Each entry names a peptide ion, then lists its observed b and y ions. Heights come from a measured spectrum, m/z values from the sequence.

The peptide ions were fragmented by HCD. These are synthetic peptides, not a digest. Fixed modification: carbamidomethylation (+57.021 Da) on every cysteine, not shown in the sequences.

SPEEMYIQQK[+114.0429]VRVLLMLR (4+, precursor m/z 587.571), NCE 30
175.119 40 y1
185.092 60 b2
288.203 10 y2
314.135 30 b3
414.601 10 y9+++
419.243 40 y3
443.177 70 b4
450.794 60 y7++
457.287 10 y10+++
499.973 40 y11+++
500.328 260 y8++
532.328 60 y4
537.668 20 y12+++
574.218 190 b5
592.022 20 y13+++
621.397 320 y9++
635.702 40 y14+++
685.427 889 y10++
721.731 20 y16+++
737.281 380 b6
749.456 999 y11++
754.082 40 y17+++
805.998 180 y12++
850.365 80 b7
887.530 80 y13++
953.050 20 y14++

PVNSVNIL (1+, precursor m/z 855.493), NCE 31
197.128 450 b2
311.171 989 b3
398.203 999 b4
497.272 260 b5
611.315 839 b6
724.399 749 b7

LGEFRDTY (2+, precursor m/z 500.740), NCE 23
171.113 170 b2
182.081 280 y1
283.129 20 y2
300.155 70 b3
410.203 70 b7++
415.688 20 y6++
554.257 50 y4
603.325 30 b5
701.325 250 y5
718.352 50 b6
819.400 210 b7
830.368 300 y6
887.389 999 y7

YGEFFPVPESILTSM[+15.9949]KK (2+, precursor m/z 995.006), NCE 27
147.113 10 y1
221.092 50 b2
275.208 10 y2
350.135 220 b3
422.243 10 y3
497.203 270 b4
509.275 60 y4
575.313 110 y10++
610.323 70 y5
644.271 330 b5
673.373 180 y12++
723.407 60 y6
741.324 60 b6
746.908 220 y13++
820.442 80 y14++
836.491 10 y7
840.393 240 b7
884.963 30 y15++
913.474 30 y16++
923.523 60 y8
1066.488 10 b9
1149.618 649 y10
1248.687 50 y11
1345.740 999 y12
1492.808 90 y13

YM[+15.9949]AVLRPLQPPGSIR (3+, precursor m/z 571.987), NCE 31
175.119 20 y1
265.158 10 y5++
311.106 90 b2
313.685 80 y6++
382.143 50 b3
529.309 70 y5
544.800 20 b9++
560.833 40 y10++
617.375 160 y11++
626.362 140 y6
666.909 170 y12++
702.428 999 y13++
754.421 10 y7
775.945 120 y14++
960.534 10 b8
964.557 40 y9
1088.592 30 b9

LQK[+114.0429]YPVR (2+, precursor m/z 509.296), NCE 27
175.119 100 y1
242.150 350 b2
274.187 10 y2
371.240 350 y3
388.724 120 y5++
452.754 220 y6++
484.288 210 b3
534.303 460 y4
647.351 80 b4
776.441 999 y5
843.472 20 b6
904.500 100 y6